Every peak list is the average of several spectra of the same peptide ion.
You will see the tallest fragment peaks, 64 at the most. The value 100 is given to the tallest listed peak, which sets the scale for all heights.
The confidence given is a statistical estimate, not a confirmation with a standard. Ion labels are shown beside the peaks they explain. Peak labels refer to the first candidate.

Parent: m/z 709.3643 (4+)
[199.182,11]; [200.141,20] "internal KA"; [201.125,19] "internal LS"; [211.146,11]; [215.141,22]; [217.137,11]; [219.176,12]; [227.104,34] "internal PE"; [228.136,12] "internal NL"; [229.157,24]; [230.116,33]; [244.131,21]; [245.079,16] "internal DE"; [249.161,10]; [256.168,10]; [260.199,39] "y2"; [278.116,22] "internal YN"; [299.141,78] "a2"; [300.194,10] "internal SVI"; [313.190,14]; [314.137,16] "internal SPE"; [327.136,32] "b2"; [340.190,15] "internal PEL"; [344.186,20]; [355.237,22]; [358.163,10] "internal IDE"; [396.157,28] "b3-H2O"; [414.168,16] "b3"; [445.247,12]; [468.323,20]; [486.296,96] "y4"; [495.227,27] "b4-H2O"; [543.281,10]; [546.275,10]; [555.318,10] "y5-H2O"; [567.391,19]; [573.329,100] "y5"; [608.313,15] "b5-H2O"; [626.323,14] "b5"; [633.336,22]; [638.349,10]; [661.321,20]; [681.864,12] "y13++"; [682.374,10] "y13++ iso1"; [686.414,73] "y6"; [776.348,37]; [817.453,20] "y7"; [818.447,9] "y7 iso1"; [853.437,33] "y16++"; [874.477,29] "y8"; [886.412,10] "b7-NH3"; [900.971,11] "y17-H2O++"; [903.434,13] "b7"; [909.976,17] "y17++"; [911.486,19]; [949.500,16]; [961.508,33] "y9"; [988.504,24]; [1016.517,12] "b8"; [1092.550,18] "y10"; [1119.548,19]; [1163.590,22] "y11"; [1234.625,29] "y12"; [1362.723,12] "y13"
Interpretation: YYSVIYNLIDEVKAAMSGMLSPELK
Estimated probability: 99%
Chemical formula: C129H204N28O39S2; Cleavages seen: 17 of 24; From protein: Translation initiation factor IF-2 (infB, P0A705)

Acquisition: Taxonomy: Escherichia coli. The experiment used HCD for fragmentation.